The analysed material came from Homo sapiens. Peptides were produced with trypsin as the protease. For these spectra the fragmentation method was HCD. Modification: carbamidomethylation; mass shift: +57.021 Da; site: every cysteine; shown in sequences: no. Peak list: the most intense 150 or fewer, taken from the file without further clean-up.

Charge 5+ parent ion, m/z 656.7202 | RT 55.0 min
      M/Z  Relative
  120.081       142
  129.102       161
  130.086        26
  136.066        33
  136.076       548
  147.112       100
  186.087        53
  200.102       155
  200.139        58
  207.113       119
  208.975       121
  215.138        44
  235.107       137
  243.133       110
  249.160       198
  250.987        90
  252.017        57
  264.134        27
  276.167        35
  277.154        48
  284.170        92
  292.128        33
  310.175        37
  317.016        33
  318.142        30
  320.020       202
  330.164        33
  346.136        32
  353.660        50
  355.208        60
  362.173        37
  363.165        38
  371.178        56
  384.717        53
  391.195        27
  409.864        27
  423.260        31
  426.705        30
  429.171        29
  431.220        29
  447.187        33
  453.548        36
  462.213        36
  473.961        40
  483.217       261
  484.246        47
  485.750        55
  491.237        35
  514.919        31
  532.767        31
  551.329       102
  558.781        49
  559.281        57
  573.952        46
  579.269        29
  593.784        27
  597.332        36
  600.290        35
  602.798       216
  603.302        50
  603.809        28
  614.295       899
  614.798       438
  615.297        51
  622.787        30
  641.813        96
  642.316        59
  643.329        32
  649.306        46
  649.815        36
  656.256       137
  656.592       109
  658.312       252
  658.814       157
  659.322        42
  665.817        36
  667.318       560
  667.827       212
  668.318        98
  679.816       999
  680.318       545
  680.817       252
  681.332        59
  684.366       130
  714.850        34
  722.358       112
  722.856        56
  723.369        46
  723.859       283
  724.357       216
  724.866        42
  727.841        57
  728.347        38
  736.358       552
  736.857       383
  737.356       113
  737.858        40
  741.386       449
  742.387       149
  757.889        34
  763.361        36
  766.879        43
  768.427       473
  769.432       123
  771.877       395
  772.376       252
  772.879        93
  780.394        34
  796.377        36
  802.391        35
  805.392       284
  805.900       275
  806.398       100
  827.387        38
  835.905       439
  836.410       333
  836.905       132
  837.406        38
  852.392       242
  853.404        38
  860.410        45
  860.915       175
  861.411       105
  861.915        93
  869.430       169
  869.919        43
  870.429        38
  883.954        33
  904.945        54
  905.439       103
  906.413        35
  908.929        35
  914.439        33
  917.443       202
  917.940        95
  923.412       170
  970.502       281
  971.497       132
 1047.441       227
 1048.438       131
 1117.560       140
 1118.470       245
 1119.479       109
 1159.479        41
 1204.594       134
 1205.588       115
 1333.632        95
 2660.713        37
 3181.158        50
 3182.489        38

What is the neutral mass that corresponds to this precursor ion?
3278.565 Da = 5 × (m/z − 1.00728).

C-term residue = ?
K, that is, lysine.

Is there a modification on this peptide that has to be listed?
No.

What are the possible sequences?
AKAYAANSHQGQMLAQYIESFTQGSIEAHK
Chance of being right: 99%
Other candidates: none in contention

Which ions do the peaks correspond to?
147.112 [y1] | 284.170 [y2] | 355.208 [y3] | 484.246 [y4] | 597.332 [y5] | 684.366 [y6] | 741.386 [y7] | 970.502 [y9] | 485.750 [y9++] | 1117.560 [y10] | 559.281 [y10++] | 1204.594 [y11] | 602.798 [y11++] | 1333.632 [y12] | 667.318 [y12++] | 723.859 [y13++] | 805.392 [y14++] | 869.430 [y15++] | 904.945 [y16++] | 200.139 [b2] | 914.439 [b9] | 614.295 [b12++] | 409.864 [b12+++] | 679.816 [b13++] | 453.548 [b13+++] | 736.358 [b14++] | 491.237 [b14+++] | 771.877 [b15++] | 514.919 [b15+++] | 835.905 [b16++] | 917.443 [b17++] | 129.102 [y1-H2O] | 130.086 [y1-NH3] | 714.850 [y13-H2O++] | 796.377 [y14-H2O++] | 860.410 [y15-H2O++] | 860.915 [y15-NH3++] | 727.841 [b14-NH3++] | 763.361 [b15-NH3++] | 827.387 [b16-NH3++] | 908.929 [b17-NH3++] | 186.087 [internal-AN] | 200.102 [internal-AQ] | 207.113 [internal-AY-CO] | 215.138 [internal-IE-CO] | 235.107 [internal-AY] | 243.133 [internal-IE] | 249.160 [internal-YI-CO] | 264.134 [internal-QY-CO] | 277.154 [internal-YI] | 292.128 [internal-QY] | 330.164 [internal-IES] | 363.165 [internal-AQY] | 120.081 [immonium F] | 136.076 [immonium Y] | 603.302 [y11++ isotope] | 603.809 [y11++ 2nd isotope] | 614.798 [b12++ isotope] | 615.297 [b12++ 2nd isotope] | 680.318 [b13++ isotope] | 680.817 [b13++ 2nd isotope] | 724.357 [y13++ isotope] | 728.347 [b14-NH3++ isotope] | 736.857 [b14++ isotope] | 737.356 [b14++ 2nd isotope] | 737.858 [b14++ 3rd isotope] | 742.387 [y7 isotope] | 772.376 [b15++ isotope] | 772.879 [b15++ 2nd isotope] | 805.900 [y14++ isotope] | 806.398 [y14++ 2nd isotope] | 836.410 [b16++ isotope] | 836.905 [b16++ 2nd isotope] | 837.406 [b16++ 3rd isotope] | 861.411 [y15-NH3++ isotope] | 861.915 [y15-NH3++ 2nd isotope] | 905.439 [y16++ isotope] | 917.940 [b17++ isotope] | 971.497 [y9 isotope] | 1205.588 [y11 isotope]

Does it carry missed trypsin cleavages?
Missed after K2; count 1.